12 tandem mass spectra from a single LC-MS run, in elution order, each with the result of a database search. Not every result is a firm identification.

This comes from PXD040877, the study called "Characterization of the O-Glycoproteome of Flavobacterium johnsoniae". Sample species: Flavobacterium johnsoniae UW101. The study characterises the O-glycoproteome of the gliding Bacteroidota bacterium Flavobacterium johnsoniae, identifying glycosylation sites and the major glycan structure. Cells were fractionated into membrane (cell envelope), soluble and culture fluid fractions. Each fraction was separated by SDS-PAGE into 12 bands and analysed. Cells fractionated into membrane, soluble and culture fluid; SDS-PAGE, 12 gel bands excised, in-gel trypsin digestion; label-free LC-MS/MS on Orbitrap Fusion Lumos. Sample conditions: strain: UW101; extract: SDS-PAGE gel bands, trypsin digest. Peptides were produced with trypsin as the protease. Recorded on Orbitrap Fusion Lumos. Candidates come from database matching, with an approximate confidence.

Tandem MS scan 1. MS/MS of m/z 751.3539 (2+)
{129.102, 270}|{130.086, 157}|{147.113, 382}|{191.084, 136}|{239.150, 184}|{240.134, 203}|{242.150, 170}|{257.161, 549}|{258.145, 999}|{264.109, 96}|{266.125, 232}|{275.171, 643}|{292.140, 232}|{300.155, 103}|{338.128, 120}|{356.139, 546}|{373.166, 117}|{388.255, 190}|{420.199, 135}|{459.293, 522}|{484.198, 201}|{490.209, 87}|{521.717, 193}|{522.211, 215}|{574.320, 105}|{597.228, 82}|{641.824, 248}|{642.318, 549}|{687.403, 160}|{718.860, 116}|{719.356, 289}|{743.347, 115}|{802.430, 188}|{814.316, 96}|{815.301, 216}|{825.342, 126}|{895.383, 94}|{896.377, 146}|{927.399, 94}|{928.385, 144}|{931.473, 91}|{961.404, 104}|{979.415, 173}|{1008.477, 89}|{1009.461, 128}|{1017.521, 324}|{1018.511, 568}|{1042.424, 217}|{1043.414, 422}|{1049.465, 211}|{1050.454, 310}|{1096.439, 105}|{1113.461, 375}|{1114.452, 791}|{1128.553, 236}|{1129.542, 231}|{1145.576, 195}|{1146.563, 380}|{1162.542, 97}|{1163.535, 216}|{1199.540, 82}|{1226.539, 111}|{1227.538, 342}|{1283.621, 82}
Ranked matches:
- M[Oxidation]AHQSQ[Deamidated]DLDAIQK, probability 0.98
Modified residues: oxidation on M1 and deamidation on Q6; Monoisotopic mass: 1500.6879 Da; Cleavages seen: 11 of 12
What each peak is:
| m/z | ion |
|---|---|
| 129.102 | y1-H2O |
| 130.086 | y1-NH3 |
| 147.113 | y1 |
| 191.084 | a2 |
| 242.150 | int(IQ) |
| 257.161 | y2-H2O |
| 258.145 | y2-NH3 |
| 266.125 | int(HQ) |
| 275.171 | y2 |
| 292.140 | b3-CH4SO |
| 300.155 | int(LDA) |
| 338.128 | b3-H2O |
| 356.139 | b3 |
| 388.255 | y3 |
| 420.199 | b4-CH4SO |
| 459.293 | y4 |
| 484.198 | b4 |
| 522.211 | b9++ |
| 574.320 | y5 |
| 642.318 | y11++ |
| 687.403 | y6 |
| 719.356 | prec-CH4SO++ |
| 802.430 | y7 |
| 815.301 | b7 |
| 928.385 | b8 |
| 931.473 | y8 |
| 979.415 | b9-CH4SO |
| 1018.511 | y9 |
| 1043.414 | b9 |
| 1050.454 | b10-CH4SO |
| 1096.439 | b10-H2O |
| 1114.452 | b10 |
| 1128.553 | y10-H2O |
| 1129.542 | y10-NH3 |
| 1146.563 | y10 |
| 1163.535 | b11-CH4SO |
| 1199.540 | a11 |
| 1227.538 | b11 |
| 1283.621 | y11 |

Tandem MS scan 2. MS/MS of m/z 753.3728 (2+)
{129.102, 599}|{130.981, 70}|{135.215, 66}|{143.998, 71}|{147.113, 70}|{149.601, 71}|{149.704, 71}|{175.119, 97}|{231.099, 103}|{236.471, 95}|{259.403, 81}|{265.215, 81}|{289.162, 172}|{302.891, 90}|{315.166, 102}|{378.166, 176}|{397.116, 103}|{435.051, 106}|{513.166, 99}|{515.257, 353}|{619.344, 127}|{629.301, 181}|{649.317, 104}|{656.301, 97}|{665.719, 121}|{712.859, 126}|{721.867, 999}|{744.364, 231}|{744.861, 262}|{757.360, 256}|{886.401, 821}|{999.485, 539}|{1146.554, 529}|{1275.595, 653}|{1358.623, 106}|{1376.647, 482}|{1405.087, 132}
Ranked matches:
- KTEFIEQNPENR at M+1, probability 0.99
Modified residues: none; Monoisotopic mass: 1503.7318 Da; Cleavages seen: 10 of 11
What each peak is:
| m/z | ion |
|---|---|
| 175.119 | y1 |
| 231.099 | int(TE) |
| 289.162 | y2 |
| 378.166 | int(TEF) |
| 515.257 | y4 |
| 619.344 | b5 |
| 629.301 | y5 |
| 744.364 | prec-NH3++ |
| 744.861 | prec-NH3++ M+1 |
| 757.360 | y6 |
| 886.401 | y7 |
| 999.485 | y8 |
| 1146.554 | y9 |
| 1275.595 | y10 |
| 1358.623 | y11-H2O |
| 1376.647 | y11 |

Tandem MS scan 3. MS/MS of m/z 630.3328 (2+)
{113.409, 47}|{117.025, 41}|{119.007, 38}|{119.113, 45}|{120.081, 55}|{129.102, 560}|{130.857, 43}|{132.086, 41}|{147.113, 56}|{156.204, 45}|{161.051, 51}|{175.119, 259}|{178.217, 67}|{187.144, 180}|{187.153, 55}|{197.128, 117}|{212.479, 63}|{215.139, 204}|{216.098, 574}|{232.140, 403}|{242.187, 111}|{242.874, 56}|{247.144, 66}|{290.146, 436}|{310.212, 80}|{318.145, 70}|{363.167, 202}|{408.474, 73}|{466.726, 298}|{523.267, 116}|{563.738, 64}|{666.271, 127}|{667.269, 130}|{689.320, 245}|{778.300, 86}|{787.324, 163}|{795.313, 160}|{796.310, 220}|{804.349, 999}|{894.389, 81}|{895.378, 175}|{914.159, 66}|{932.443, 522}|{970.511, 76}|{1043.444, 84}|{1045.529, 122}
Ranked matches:
- LTIKN[Deamidated]GNIDDR, probability 0.98
Modified residues: deamidation on N5; Monoisotopic mass: 1258.6517 Da; Cleavages seen: 6 of 10
What each peak is:
| m/z | ion |
|---|---|
| 175.119 | y1 |
| 187.144 | a2 |
| 197.128 | b2-H2O |
| 215.139 | b2 |
| 242.187 | int(IK) |
| 290.146 | y2 |
| 310.212 | b3-H2O |
| 466.726 | y8++ |
| 523.267 | y9++ |
| 689.320 | y6 |
| 787.324 | y7-NH3 |
| 804.349 | y7 |
| 932.443 | y8 |
| 1045.529 | y9 |

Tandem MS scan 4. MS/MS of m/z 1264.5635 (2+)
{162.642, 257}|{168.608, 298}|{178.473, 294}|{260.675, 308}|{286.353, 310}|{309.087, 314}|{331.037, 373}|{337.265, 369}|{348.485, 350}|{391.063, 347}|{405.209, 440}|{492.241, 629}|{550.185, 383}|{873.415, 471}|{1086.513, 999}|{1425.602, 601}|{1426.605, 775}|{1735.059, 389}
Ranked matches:
- MKEDGQAIVNP[Oxidation]GYENNQMSGGSGK at M+1, probability 0.40
- MKEDGQAIVNPGYENNQM[Oxidation]SGGSGK at M+1, probability 0.20
- none of these, probability 0.40
What each peak is, assuming the first:
| m/z | ion |
|---|---|
| 405.209 | y5 |
| 492.241 | y6 |
| 873.415 | b8 |
| 1086.513 | b10 |

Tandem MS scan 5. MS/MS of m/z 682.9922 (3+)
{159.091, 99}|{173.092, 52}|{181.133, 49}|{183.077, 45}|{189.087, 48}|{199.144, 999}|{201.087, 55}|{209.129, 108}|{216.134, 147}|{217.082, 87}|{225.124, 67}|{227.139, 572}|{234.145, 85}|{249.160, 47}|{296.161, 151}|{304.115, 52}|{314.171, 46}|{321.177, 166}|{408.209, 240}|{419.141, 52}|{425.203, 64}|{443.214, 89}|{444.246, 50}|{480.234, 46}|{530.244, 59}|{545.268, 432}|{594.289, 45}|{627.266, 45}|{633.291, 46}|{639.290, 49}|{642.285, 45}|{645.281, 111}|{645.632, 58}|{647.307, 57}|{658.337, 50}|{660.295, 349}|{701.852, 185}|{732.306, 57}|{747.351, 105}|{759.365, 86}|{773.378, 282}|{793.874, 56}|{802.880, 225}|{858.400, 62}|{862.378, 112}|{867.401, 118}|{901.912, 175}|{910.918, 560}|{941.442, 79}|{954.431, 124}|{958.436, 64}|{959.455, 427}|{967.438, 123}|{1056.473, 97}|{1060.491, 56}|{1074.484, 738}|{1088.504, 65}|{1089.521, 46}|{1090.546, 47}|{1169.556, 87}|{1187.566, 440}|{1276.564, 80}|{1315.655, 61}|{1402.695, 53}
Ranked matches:
- [Delta:H(2)C(2)]-ISSESDSKIDWLDHSSSK, probability 0.85
- none of these, probability 0.15
Modified residues: an acetaldehyde adduct on the N-terminus; Monoisotopic mass: 2045.9542 Da; Cleavages seen: 16 of 17
What each peak is:
| m/z | ion |
|---|---|
| 159.091 | Imm-W |
| 189.087 | int(SE-CO) |
| 199.144 | a2 |
| 209.129 | b2-H2O |
| 216.134 | y2-H2O |
| 217.082 | int(SE) |
| 227.139 | b2 |
| 234.145 | y2 |
| 296.161 | b3-H2O |
| 304.115 | int(SSE) |
| 314.171 | b3 |
| 321.177 | y3 |
| 408.209 | y4 |
| 419.141 | int(SESD) |
| 425.203 | b4-H2O |
| 443.214 | b4 |
| 444.246 | int(DSKI) |
| 480.234 | y8++ |
| 530.244 | b5 |
| 545.268 | y5 |
| 594.289 | y10++ |
| 627.266 | b6-H2O |
| 642.285 | y6-H2O |
| 658.337 | y11++ |
| 660.295 | y6 |
| 701.852 | y12++ |
| 732.306 | b7 |
| 759.365 | y13++ |
| 773.378 | y7 |
| 793.874 | y14-H2O++ |
| 802.880 | y14++ |
| 858.400 | y15-H2O++ |
| 867.401 | y15++ |
| 901.912 | y16-H2O++ |
| 910.918 | y16++ |
| 941.442 | y8-H2O |
| 954.431 | y17++ |
| 959.455 | y8 |
| 1056.473 | y9-H2O |
| 1074.484 | y9 |
| 1088.504 | b10 |
| 1169.556 | y10-H2O |
| 1187.566 | y10 |
| 1315.655 | y11 |
| 1402.695 | y12 |

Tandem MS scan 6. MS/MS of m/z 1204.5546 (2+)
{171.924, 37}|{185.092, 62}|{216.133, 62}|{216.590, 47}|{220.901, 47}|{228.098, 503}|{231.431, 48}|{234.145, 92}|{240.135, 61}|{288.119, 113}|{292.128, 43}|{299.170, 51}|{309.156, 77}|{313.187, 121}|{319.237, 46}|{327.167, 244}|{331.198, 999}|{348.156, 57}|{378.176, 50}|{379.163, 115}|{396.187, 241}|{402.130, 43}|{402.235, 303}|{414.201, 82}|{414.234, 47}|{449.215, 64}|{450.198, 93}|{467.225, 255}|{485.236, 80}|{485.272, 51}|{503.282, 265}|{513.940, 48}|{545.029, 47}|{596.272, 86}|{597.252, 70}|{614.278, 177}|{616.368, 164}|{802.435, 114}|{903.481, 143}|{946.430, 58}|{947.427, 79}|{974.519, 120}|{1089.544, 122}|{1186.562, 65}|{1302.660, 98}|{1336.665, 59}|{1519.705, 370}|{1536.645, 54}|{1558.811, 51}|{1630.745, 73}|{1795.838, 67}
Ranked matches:
- [Acetyl]-ANVSAEFQGC[Carbamidomethyl]VNDATGEITAPSK, probability 0.85
- none of these, probability 0.15
Modified residues: acetylation on the N-terminus and carbamidomethylation on C10; Monoisotopic mass: 2407.0962 Da; Cleavages seen: 17 of 22
What each peak is:
| m/z | ion |
|---|---|
| 185.092 | int(PS) |
| 216.133 | y2-H2O |
| 228.098 | b2 |
| 234.145 | y2 |
| 288.119 | int(SAE) |
| 299.170 | a3 |
| 309.156 | b3-H2O |
| 313.187 | y3-H2O |
| 327.167 | b3 |
| 331.198 | y3 |
| 348.156 | int(AEF) |
| 396.187 | b4-H2O |
| 402.235 | y4 |
| 414.201 | b4 |
| 467.225 | b5-H2O |
| 485.236 | b5 |
| 485.272 | y5-H2O |
| 503.282 | y5 |
| 596.272 | b6-H2O |
| 597.252 | b6-NH3 |
| 614.278 | b6 |
| 616.368 | y6 |
| 802.435 | y8 |
| 903.481 | y9 |
| 946.430 | b9 |
| 974.519 | y10 |
| 1089.544 | y11 |
| 1186.562 | y12-NH3 |
| 1302.660 | y13 |
| 1519.705 | y15 |
| 1630.745 | y16-NH3 |

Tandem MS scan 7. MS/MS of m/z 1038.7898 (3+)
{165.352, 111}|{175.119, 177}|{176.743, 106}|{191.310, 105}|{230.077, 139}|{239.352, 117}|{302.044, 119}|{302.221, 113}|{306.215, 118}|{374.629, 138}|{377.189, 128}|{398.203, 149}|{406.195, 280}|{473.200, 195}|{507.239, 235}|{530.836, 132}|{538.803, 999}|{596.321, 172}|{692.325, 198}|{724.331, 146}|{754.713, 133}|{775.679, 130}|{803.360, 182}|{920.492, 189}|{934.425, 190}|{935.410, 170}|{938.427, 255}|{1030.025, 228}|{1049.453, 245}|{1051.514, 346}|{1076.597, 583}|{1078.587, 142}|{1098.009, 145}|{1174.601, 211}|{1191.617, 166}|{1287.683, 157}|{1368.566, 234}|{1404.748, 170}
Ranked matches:
- YPGDKYVDIIGMDNYGDFN[Deamidated]NQGQTGSDK at M+2, probability 0.55
- YPGDKYVDIIGMDNYGDFNN[Deamidated]QGQTGSDK at M+2, probability 0.30
- YPGDKYVDIIGMDNYGDFNNQ[Deamidated]GQTGSDK at M+2, probability 0.05
What each peak is, assuming the first:
| m/z | ion |
|---|---|
| 398.203 | int(PGDK) |
| 406.195 | y4 |
| 507.239 | y5 |
| 692.325 | y7 |
| 724.331 | b6 |
| 803.360 | y8-NH3 |
| 934.425 | y9 |
| 938.427 | b8 |
| 1049.453 | y10 |
| 1051.514 | b9 |
| 1368.566 | y13 |

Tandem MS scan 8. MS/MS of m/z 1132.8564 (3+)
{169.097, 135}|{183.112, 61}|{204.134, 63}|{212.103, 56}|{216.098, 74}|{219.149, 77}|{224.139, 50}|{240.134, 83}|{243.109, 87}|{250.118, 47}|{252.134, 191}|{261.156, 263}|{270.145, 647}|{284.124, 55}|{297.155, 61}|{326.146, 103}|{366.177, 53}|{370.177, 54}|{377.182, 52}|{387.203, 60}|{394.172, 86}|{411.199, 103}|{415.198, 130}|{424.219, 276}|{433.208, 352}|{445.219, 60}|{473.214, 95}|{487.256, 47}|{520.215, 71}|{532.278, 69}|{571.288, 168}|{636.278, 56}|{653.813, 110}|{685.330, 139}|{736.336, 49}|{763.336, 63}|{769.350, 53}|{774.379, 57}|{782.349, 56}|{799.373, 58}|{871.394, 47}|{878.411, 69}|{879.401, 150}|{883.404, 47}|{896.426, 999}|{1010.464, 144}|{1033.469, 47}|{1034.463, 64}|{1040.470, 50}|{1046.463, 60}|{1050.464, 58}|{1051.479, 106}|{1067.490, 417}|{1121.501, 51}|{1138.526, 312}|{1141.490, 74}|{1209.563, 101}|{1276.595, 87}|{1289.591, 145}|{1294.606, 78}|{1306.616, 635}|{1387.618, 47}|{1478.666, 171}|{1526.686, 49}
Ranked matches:
- [Acetyl]-LNYVNQNYKDYSQFVGDPAAGNPNNFYGGK, probability 0.85
- none of these, probability 0.15
Modified residues: acetylation on the N-terminus; Monoisotopic mass: 3395.5483 Da; Cleavages seen: 19 of 29
What each peak is:
| m/z | ion |
|---|---|
| 169.097 | int(PA) |
| 204.134 | y2 |
| 212.103 | int(NP) |
| 216.098 | int(SQ) |
| 240.134 | int(PAA) |
| 243.109 | int(NQ) |
| 252.134 | b2-H2O |
| 261.156 | y3 |
| 270.145 | b2 |
| 284.124 | int(DPA) |
| 297.155 | int(PAAG) |
| 326.146 | int(NPN) |
| 377.182 | int(NYV) |
| 411.199 | int(PAAGN) |
| 415.198 | b3-H2O |
| 424.219 | y4 |
| 433.208 | b3 |
| 473.214 | int(PNNF) |
| 520.215 | int(NQNY) |
| 532.278 | b4 |
| 571.288 | y5 |
| 636.278 | int(PNNFY) |
| 653.813 | y13++ |
| 685.330 | y6 |
| 774.379 | b6 |
| 782.349 | y7-NH3 |
| 799.373 | y7 |
| 871.394 | b7-NH3 |
| 879.401 | y8-NH3 |
| 896.426 | y8 |
| 1010.464 | y9 |
| 1033.469 | b8-H2O |
| 1034.463 | b8-NH3 |
| 1050.464 | y10-NH3 |
| 1051.479 | b8 |
| 1067.490 | y10 |
| 1121.501 | y11-NH3 |
| 1138.526 | y11 |
| 1209.563 | y12 |
| 1276.595 | b10-H2O |
| 1289.591 | y13-NH3 |
| 1294.606 | b10 |
| 1306.616 | y13 |
| 1478.666 | y15 |
| 1526.686 | b12-H2O |

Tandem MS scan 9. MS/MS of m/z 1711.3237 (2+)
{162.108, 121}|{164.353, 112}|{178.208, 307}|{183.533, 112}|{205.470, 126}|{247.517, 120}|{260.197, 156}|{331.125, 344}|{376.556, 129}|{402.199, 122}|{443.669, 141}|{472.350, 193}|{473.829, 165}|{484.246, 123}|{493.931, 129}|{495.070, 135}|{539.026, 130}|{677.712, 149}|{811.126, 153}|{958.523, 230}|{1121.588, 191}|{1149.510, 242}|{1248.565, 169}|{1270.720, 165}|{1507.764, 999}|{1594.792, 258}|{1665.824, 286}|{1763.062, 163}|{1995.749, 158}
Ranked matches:
- TNDVTAESLFNTEAYVASPSTTYGGNEELVLK at M+1, probability 0.90
Modified residues: none; Monoisotopic mass: 3419.6256 Da; Cleavages seen: 8 of 31
What each peak is:
| m/z | ion |
|---|---|
| 260.197 | y2 |
| 331.125 | b3 |
| 472.350 | y4 |
| 958.523 | y9 |
| 1121.588 | y10 |
| 1507.764 | y14 |
| 1594.792 | y15 |
| 1665.824 | y16 |

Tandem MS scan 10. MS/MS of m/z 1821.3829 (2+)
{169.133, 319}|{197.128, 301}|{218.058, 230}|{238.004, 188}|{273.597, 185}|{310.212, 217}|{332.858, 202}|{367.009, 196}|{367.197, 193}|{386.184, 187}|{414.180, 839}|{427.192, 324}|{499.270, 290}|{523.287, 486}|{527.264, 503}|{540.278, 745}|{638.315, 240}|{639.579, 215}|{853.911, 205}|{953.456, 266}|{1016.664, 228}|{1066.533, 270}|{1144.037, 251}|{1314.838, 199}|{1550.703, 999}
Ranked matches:
- GC[Carbamidomethyl]PVIPGSANIPETVTSGQIIPFEYSTTSN[Deamidated]GVGYK, probability 0.90
Modified residues: carbamidomethylation on C2 and deamidation on N30; Monoisotopic mass: 3640.7607 Da; Cleavages seen: 9 of 34
What each peak is:
| m/z | ion |
|---|---|
| 169.133 | int(PV-CO) |
| 197.128 | int(PV) |
| 218.058 | b2 |
| 310.212 | int(PVI) |
| 367.197 | y3 |
| 386.184 | a4 |
| 414.180 | b4 |
| 427.192 | int(PGSAN) |
| 499.270 | a5 |
| 523.287 | y5 |
| 527.264 | b5 |
| 540.278 | int(PGSANI) |
| 638.315 | y6 |
| 953.456 | b10 |
| 1066.533 | b11 |
| 1550.703 | y14 |

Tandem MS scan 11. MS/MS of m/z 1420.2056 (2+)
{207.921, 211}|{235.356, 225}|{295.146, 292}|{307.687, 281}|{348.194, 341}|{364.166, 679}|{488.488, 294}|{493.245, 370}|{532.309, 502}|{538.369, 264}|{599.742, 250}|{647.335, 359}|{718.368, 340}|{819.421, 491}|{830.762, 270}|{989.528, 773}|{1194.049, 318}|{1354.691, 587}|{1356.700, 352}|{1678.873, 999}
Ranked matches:
- FFSFLYGQGNPGAVTTYGLTAN[Deamidated]GNLTK, probability 0.90
Modified residues: deamidation on N22; Monoisotopic mass: 2838.3865 Da; Cleavages seen: 8 of 26
What each peak is:
| m/z | ion |
|---|---|
| 295.146 | b2 |
| 348.194 | int(SFL) |
| 364.166 | b3-H2O |
| 532.309 | y5 |
| 647.335 | y6 |
| 718.368 | y7 |
| 819.421 | y8 |
| 989.528 | y10 |
| 1354.691 | y13 |
| 1678.873 | y17 |

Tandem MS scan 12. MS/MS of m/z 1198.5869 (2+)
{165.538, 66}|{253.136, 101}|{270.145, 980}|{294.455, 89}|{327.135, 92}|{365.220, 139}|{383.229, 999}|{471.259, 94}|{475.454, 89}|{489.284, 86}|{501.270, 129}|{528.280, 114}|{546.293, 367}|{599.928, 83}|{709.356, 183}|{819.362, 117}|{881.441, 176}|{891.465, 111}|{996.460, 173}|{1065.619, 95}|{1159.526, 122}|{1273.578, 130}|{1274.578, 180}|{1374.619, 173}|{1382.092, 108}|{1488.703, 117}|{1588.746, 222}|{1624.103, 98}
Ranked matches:
- [Acetyl]-LNLYYVTLTNYDETYQNVK, probability 0.90
Modified residues: acetylation on the N-terminus; Monoisotopic mass: 2395.1584 Da; Cleavages seen: 10 of 18
What each peak is:
| m/z | ion |
|---|---|
| 270.145 | b2 |
| 327.135 | int(YY) |
| 365.220 | b3-H2O |
| 383.229 | b3 |
| 471.259 | y4-NH3 |
| 528.280 | b4-H2O |
| 546.293 | b4 |
| 709.356 | b5 |
| 881.441 | y7 |
| 891.465 | b7-H2O |
| 996.460 | y8 |
| 1159.526 | y9 |
| 1273.578 | y10 |
| 1274.578 | y10 M+1 |
| 1374.619 | y11 |
| 1588.746 | y13 |